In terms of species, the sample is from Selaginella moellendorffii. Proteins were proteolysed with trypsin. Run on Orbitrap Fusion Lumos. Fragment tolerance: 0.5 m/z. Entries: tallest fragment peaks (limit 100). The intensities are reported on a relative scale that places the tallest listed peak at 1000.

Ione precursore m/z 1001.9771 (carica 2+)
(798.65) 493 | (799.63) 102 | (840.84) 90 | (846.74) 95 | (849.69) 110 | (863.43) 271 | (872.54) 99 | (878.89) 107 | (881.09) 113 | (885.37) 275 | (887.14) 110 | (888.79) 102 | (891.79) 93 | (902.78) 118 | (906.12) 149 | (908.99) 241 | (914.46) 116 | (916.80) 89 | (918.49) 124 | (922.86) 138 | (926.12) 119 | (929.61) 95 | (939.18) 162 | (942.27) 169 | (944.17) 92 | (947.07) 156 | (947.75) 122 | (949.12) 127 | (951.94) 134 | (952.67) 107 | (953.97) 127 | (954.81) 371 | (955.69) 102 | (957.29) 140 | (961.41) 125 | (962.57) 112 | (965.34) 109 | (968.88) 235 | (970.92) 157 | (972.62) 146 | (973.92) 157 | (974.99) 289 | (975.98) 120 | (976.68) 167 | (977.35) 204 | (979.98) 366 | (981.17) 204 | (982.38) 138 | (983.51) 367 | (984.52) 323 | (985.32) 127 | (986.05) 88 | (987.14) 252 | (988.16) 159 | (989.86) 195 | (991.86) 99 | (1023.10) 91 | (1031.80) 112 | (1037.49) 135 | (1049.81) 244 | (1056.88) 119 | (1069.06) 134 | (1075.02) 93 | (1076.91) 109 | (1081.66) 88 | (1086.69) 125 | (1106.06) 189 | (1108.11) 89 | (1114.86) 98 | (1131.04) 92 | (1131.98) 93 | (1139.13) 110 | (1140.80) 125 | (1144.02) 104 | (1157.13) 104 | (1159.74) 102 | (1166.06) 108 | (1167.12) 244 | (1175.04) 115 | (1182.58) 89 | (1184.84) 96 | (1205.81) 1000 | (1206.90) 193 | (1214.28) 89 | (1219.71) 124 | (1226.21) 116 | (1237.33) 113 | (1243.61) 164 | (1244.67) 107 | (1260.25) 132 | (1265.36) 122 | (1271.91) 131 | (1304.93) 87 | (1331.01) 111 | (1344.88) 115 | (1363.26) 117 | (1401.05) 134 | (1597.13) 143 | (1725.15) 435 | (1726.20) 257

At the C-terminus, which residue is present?
Tyrosine [Y].

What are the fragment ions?
y6 798.65; y7 +R 954.81; y8 +W 1140.80; y9 +M 1271.91; y10 +E 1401.05; b8 1049.81; b9 +R 1205.81; b12 +PFF 1597.13; b13 +Q 1725.15; b8-18 1031.80; y6 M+1 799.63; y7 M+1 955.69; b9 M+1 1206.90; b13 M+1 1726.20

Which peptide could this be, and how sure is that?
1. NLDFLEMWRPFFQPY - 95%

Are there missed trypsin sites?
Missed sites: 0.

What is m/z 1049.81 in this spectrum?
The annotation at m/z 1049.81 is b8, which stands for the first 8 residues (NLDFLEMW), charge 1+.

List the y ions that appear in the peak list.
y6, y7, y8, y9 and y10.

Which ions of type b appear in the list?
b8, b9, b12 and b13.